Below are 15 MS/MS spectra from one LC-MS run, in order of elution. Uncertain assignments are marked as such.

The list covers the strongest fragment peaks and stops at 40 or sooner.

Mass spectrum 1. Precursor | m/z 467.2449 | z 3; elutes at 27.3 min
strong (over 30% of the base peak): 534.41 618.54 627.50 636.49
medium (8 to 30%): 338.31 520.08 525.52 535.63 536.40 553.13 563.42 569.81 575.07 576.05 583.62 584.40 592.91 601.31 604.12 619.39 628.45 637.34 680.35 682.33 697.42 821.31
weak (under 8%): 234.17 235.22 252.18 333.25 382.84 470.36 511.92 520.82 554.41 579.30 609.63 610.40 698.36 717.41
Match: GASNHHVNLHVSK - almost certain
Species: Bdellovibrio bacteriovorus
Annotation:
636.49 y11++
627.50 b12++
618.54 b12-H2O++
534.41 b10++
592.91 y10++
697.42 y6+
604.12 b6+
680.35 y6-NH3+
470.36 y4+
234.17 y2+
698.36 y6+ isotope
333.25 y3+

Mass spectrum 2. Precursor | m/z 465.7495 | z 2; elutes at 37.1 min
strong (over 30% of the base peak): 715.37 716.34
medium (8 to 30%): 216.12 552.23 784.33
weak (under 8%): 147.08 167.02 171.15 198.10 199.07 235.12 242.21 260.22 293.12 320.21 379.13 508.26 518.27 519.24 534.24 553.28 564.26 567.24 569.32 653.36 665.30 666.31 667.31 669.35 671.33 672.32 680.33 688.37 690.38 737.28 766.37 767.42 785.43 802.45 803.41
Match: SKYEYIK - almost certain
Annotation:
715.37 y5+
716.34 y5+ isotope
552.23 y4+
784.33 b6+
216.12 b2+
671.33 b5+
785.43 b6+ isotope
260.22 y2+
379.13 b3+
147.08 y1+
198.10 b2-H2O+
508.26 b4+
553.28 y4+ isotope
672.32 b5+ isotope
766.37 b6-H2O+
534.24 y4-H2O+
242.21 y2-H2O+

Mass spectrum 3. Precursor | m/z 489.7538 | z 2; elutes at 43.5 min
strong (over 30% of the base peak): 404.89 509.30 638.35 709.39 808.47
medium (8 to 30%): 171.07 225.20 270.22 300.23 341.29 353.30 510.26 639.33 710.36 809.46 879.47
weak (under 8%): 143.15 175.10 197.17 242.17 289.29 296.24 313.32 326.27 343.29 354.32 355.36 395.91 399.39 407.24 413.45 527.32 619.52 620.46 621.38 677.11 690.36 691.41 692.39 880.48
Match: VAVAEGYNR - almost certain
Species: Bdellovibrio bacteriovorus
Annotation:
709.39 y6+
638.35 y5+
509.30 y4+
808.47 y7+
404.89 y7++
710.36 y6+ isotope
270.22 b3+
171.07 b2+
809.46 y7+ isotope
639.33 y5+ isotope
510.26 y4+ isotope
341.29 b4+
879.47 y8+
313.32 a4+
289.29 y2+
527.32 b6+
242.17 a3+
143.15 a2+
690.36 b7+
621.38 y5-NH3+
175.10 y1+
880.48 y8+ isotope

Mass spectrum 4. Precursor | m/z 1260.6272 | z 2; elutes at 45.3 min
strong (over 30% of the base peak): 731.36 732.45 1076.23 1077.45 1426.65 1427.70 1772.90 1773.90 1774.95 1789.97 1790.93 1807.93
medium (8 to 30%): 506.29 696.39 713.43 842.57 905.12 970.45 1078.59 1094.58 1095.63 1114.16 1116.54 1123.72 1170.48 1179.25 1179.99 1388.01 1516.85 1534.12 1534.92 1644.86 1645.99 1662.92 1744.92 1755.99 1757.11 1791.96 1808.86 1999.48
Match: QQITQNPQRPVNEQQPQTEEK - highly likely
Species: Bdellovibrio bacteriovorus
Annotation:
731.36 y6+
1772.90 b15-NH3+
1773.90 b15-NH3+ isotope
1789.97 b15+
1426.65 y12+
1427.70 y12+ isotope
1807.93 y15+
732.45 y6+ isotope
1076.23 y18++
1645.99 b14-NH3+ isotope
1644.86 b14-NH3+
1516.85 b13-NH3+
1094.58 b9+
970.45 y8-NH3+
713.43 b6+
506.29 y4+
1808.86 y15+ isotope
696.39 b6-NH3+
1095.63 b9+ isotope
1116.54 y9+

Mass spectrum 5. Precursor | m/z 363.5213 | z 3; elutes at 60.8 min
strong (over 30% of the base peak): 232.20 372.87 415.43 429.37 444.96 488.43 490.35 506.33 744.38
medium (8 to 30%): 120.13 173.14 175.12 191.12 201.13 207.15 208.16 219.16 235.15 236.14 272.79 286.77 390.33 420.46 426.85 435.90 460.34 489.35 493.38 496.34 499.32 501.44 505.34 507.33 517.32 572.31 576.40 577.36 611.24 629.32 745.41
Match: SIHFSGDLGR - almost certain
Species: Bdellovibrio bacteriovorus
Annotation:
232.20 y2+
444.96 y8++
744.38 b7+
372.87 b7++
429.37 b8++
435.90 y8-H2O++
173.14 a2+ or y3++
120.13 imm. F
460.34 y4+
517.32 y5+
420.46 b8-H2O++
286.77 b5++
175.12 y1+
201.13 b2+
572.31 b5+
745.41 b7+ isotope
629.32 b6+
501.44 y9++
499.32 y5-H2O+

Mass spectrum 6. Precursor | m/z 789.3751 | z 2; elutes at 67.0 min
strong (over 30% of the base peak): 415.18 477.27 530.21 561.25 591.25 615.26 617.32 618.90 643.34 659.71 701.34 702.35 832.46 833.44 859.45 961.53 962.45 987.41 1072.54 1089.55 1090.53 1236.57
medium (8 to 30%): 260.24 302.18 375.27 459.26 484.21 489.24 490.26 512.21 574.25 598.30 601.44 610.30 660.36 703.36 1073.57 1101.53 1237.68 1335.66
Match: LEVM[Oxidation]QELQNSENK - almost certain
Species: Bdellovibrio bacteriovorus
Annotation:
591.25 y5+
1089.55 y9+
832.46 y7+
961.53 y8+
618.90 y10++
477.27 y4+
1236.57 y10+
859.45 b7+
833.44 y7+ isotope
1090.53 y9+ isotope
987.41 b8+
962.45 y8+ isotope
617.32 b5+
1237.68 y10+ isotope
1335.66 y11+
489.24 b4+
574.25 y5-NH3+
1101.53 b9+
459.26 y4-H2O+

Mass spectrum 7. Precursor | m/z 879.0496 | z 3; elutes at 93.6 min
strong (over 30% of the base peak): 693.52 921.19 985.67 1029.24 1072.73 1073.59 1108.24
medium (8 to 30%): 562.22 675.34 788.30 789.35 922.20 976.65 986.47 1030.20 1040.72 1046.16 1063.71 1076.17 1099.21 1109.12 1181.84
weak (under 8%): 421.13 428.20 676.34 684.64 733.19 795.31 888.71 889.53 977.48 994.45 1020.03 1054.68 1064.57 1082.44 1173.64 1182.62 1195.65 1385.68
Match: AAMM[Oxidation]ASSEGGM[Oxidation]DIEEVAEHNPDAIK - about even / AAM[Oxidation]MASSEGGM[Oxidation]DIEEVAEHNPDAIK - less likely
Species: Bdellovibrio bacteriovorus
Annotation for the leading candidate:
1072.73 y20++
1108.24 y21++
921.19 y17++
1029.24 y19++
985.67 y18++
1181.84 y22++
788.30 y22+++
562.22 b6-NH3+
1099.21 y21-H2O++
1063.71 y20-H2O++
976.65 y18-H2O++ or y9-H2O+
994.45 y9+
1020.03 y19-H2O++
428.20 y4-H2O+
795.31 b8+
421.13 b4+

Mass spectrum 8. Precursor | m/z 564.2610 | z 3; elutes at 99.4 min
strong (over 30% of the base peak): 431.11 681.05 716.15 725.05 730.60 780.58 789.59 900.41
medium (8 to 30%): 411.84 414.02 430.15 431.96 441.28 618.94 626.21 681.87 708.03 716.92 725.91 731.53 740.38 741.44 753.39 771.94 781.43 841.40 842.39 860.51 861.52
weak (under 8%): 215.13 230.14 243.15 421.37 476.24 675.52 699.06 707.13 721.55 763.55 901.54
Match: IEC[Carbamidomethyl]HYFTNNAFFK - almost certain
Annotation:
725.05 y11++
789.59 y12++
626.21 y5+ or b10++
841.40 y7+
740.38 y6+
441.28 y3+
842.39 y7+ isotope
741.44 y6+ isotope
215.13 a2+
476.24 b7++
421.37 y7++
243.15 b2+

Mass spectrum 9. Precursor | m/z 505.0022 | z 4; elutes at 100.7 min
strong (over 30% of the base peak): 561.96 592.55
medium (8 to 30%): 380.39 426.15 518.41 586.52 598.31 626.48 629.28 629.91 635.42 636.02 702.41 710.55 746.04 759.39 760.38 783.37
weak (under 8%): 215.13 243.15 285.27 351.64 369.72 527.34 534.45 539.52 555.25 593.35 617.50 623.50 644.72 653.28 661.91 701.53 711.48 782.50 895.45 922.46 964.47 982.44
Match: LEFHAPAESIYGFEHAAK - almost certain
Species: Bdellovibrio bacteriovorus
Annotation:
592.55 y16+++
561.96 y10++
635.42 y17+++
629.91 b11++
710.55 y13++
380.39 y7++
626.48 y11++
759.39 y7+
746.04 y14++
598.31 b5+
518.41 y9++
760.38 y7+ isotope
426.15 y4+
702.41 y6+
922.46 y8+
661.91 y12++
617.50 y11-H2O++
243.15 b2+
555.25 y5+
351.64 y6++
215.13 a2+
527.34 b4+
964.47 b9-H2O+
982.44 b9+
895.45 b8+
701.53 y13-H2O++

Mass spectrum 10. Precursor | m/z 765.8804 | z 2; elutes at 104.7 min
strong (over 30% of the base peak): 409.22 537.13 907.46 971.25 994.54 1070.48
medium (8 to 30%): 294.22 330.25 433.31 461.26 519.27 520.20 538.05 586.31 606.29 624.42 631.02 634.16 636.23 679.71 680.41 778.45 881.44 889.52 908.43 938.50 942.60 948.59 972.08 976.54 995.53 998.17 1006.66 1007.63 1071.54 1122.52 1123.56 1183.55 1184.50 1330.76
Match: VTFIYEQIQDM[Oxidation]K - almost certain
Species: Bdellovibrio bacteriovorus
Annotation:
1070.48 y8+
907.46 y7+
537.13 y4+
994.54 b8+
409.22 y3+
1122.52 b9+
1071.54 y8+ isotope
1183.55 y9+
778.45 y6+
881.44 b7+
330.25 b3-H2O+
433.31 a4+
294.22 y2+
908.43 y7+ isotope
624.42 b5+
1330.76 y10+
461.26 b4+
995.53 b8+ isotope
519.27 y4-H2O+
1184.50 y9+ isotope
1123.56 b9+ isotope
538.05 y4+ isotope
976.54 b8-H2O+
606.29 b5-H2O+

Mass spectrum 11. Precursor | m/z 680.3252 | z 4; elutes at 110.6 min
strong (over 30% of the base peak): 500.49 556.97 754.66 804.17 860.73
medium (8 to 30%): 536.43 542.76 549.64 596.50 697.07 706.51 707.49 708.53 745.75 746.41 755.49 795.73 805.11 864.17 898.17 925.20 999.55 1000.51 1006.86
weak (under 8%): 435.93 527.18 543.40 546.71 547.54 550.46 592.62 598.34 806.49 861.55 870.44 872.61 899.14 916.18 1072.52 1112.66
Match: GYHHLVYEIVDNSVDEHLAGYC[Carbamidomethyl]K - almost certain
Species: Bdellovibrio bacteriovorus
Annotation:
804.17 y14++
754.66 y13++
500.49 b8++
860.73 y15++
556.97 b9++
707.49 b6+
697.07 y12++
999.55 b8+
1006.86 y17++
925.20 y16++
708.53 b6+ isotope
596.50 y10++
536.43 y14+++
1000.51 b8+ isotope
598.34 y5+
870.44 b7+
435.93 b7++
916.18 y16-H2O++
527.18 y4+

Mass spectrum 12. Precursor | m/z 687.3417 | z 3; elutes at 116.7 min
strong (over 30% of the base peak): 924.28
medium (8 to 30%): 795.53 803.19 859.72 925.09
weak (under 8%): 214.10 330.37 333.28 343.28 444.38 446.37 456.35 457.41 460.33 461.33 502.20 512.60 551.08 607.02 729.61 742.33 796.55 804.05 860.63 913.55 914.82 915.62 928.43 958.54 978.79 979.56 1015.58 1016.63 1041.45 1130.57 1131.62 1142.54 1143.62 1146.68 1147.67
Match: NVEIFEWTQPNSIMHSK - highly likely
Species: Bdellovibrio bacteriovorus
Annotation:
924.28 y15++
803.19 y13++
859.72 y14++
913.55 y8+
729.61 y12++
1130.57 b9-NH3+
457.41 y8++
1147.67 b9+
1131.62 b9-NH3+ isotope
343.28 b3+
456.35 b4+

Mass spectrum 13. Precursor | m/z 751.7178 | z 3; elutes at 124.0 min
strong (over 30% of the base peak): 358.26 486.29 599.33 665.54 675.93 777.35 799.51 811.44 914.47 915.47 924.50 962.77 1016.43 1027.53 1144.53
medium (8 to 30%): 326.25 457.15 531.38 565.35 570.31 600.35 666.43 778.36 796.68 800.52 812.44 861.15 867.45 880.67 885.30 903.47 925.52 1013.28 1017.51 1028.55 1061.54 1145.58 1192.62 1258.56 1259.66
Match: DLTGFKDPNGFHLFVAFAEK - highly likely
Species: Bdellovibrio bacteriovorus
Annotation:
777.35 b7+
811.44 y7+
924.50 y8+
665.54 b12++
675.93 y18+++
962.77 y17++
531.38 y9++ or y14+++
925.52 y8+ isotope
778.36 b7+ isotope
812.44 y7+ isotope
1061.54 y9+
1013.28 y18++
796.68 y14++
1192.62 b11+
880.67 b16++
565.35 y5+

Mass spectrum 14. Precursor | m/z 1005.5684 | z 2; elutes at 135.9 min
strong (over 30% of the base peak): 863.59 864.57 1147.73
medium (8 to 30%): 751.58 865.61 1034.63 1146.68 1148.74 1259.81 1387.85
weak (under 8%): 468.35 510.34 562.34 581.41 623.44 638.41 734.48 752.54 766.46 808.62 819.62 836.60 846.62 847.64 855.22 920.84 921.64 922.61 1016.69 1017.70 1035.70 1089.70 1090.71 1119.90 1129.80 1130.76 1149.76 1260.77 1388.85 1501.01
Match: IGLPEIQLGILPGFGGC[Carbamidomethyl]IR - almost certain
Species: Bdellovibrio bacteriovorus
Annotation:
863.59 y8+
1147.73 b11+
1146.68 y11+
1034.63 b10+
1148.74 b11+ isotope
1259.81 y12+
1387.85 y13+
751.58 b7+
1260.77 y12+ isotope
1035.70 b10+ isotope
1388.85 y13+ isotope
1089.70 y10+
921.64 b9+
766.46 y7+
846.62 b8-H2O+
562.34 y5+
920.84 y17++
1129.80 b11-H2O+
1090.71 y10+ isotope
752.54 b7+ isotope
922.61 b9+ isotope
623.44 b6+
1501.01 y14+
510.34 b5+
836.60 a8+
734.48 b7-NH3+
1017.70 b10-NH3+
1016.69 b10-H2O+

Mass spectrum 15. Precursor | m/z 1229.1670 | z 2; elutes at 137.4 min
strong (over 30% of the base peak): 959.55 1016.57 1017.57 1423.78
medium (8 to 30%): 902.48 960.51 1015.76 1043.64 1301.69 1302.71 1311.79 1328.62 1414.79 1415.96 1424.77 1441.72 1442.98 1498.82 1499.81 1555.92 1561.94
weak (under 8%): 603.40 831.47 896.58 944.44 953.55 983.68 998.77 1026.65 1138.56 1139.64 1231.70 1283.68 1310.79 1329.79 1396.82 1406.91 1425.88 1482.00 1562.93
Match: VLPELTNEFLATLGGPSDLETLK - highly likely
Species: Bdellovibrio bacteriovorus
Annotation:
1016.57 y10+
959.55 y9+
1017.57 y10+ isotope
1423.78 b13-H2O+
1301.69 y13+
1498.82 b14+
1414.79 y14+
902.48 y8+
1302.71 y13+ isotope
1441.72 b13+
960.51 y9+ isotope
1328.62 b12+
1561.94 y15+
1555.92 b15+
1499.81 b14+ isotope
1311.79 b12-NH3+
1043.64 b9+
1415.96 y14+ isotope
1310.79 b12-H2O+
1139.64 b10-NH3+
1562.93 y15+ isotope
1138.56 b10-H2O+
1026.65 b9-NH3+
1329.79 b12+ isotope
603.40 y5+
1283.68 y13-H2O+
1396.82 y14-H2O+
953.55 y18++
896.58 b8+

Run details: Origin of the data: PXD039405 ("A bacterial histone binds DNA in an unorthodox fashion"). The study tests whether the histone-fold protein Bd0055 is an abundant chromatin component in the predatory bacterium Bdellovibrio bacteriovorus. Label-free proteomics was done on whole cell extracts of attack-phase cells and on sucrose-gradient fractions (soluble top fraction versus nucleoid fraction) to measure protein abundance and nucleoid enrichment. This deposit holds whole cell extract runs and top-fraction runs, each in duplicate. The sample: organism: Bdellovibrio bacteriovorus; material: cells; extract: sucrose gradient top fraction (soluble cytosolic proteins); method: LTQ Orbitrap Velos, CID, 120 min stepped gradient. The proteins were cleaved with trypsin. Which fragmentation method? CID. Fragment tolerance: 0.5 m/z.